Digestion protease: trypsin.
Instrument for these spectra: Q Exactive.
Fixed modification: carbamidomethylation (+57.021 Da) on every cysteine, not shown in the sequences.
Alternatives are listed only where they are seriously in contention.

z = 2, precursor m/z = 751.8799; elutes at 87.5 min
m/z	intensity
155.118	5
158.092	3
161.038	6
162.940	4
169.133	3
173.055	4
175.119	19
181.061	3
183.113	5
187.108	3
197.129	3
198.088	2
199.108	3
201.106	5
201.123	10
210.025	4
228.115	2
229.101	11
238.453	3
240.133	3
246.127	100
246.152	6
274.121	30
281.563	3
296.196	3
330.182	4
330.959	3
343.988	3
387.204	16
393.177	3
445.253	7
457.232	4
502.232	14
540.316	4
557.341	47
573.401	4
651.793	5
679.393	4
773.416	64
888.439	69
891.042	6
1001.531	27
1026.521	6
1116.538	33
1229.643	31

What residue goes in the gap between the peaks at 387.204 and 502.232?
The gap amounts to 115.028; the matching residue is aspartate (D) at residue mass 115.027.

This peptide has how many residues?
Residues: 13.

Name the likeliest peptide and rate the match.
#1 CLLDIDSEPTIAR (very strong, 99%)

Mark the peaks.
158.092 (y1-NH3), 175.119 (y1), 199.108 (int PT), 246.127 (a2), 246.152 (y2), 274.121 (b2), 387.204 (b3), 457.232 (int LDID), 502.232 (b4), 540.316 (y5-NH3), 557.341 (y5), 773.416 (y7), 888.439 (y8), 1001.531 (y9), 1116.538 (y10), 1229.643 (y11)